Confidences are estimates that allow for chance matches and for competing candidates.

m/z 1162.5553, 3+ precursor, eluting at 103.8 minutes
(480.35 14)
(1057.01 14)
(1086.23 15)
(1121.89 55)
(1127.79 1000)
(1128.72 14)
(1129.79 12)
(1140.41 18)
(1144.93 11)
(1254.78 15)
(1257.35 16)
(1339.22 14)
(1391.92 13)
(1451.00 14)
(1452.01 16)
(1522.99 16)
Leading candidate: no peptide assigned

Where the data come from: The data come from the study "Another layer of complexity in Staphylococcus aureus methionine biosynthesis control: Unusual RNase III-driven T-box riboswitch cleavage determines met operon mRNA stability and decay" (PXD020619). The biological source of the sample is Staphylococcus aureus subsp. aureus str. Newman. Experimental condition: strain: Newman; material: cells; medium: chemically defined medium without methionine; treatment: methionine addition after methionine deprivation; dose: 10 mM methionine; time: 60 min after methionine addition; method: Orbitrap Elite, label-free. Digestion: trypsin. The fragmentation method was CID. Expect fragment mass errors of up to 0.5 m/z.